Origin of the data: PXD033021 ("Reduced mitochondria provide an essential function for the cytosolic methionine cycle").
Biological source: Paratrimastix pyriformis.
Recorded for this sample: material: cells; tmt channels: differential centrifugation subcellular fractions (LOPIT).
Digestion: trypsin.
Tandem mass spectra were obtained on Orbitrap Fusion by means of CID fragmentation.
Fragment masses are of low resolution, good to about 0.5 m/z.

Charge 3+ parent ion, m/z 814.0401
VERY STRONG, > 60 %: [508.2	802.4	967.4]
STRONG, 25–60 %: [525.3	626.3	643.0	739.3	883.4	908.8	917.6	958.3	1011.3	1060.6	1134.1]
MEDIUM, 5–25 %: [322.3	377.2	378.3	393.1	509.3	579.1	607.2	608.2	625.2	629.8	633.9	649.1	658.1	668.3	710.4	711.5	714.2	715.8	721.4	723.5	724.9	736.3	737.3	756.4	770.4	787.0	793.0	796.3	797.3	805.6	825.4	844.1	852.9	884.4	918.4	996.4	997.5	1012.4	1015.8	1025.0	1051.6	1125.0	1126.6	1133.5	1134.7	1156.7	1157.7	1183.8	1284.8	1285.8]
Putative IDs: {"[+229.1629]-FGLYDGEDGTC[+57.0215]LM[+15.9949]EVDAFR": "99%"}
Modified residues: a TMT 6/10/11-plex tag on the N-terminus, carbamidomethylation on C11 and oxidation on M13 | Error: +2.4 ppm | Matched intensity: 35% | Taxon: Paratrimastix pyriformis | Neutral mass: 2439.098 Da
Labelled peaks:
- 967.4: b(15)^2
- 508.2: y(4)
- 883.4: y(7)
- 643.0: b(10)^2
- 917.6: b(14)^2
- 633.9: b(10)-18^2
- 607.2: y(5)
- 736.3: y(6)
- 770.4: b(12)-18^2
- 393.1: y(3)
- 322.3: y(2)
- 710.4: b(4)
- 377.2: b(1)
- 884.4: y(7) 13C
- 509.3: y(4) 13C
- 996.4: y(8)
- 1133.5: b(18)^2
- 715.8: y(12)^2
- 825.4: b(5)
- 852.9: b(13)^2
- 1126.6: b(8)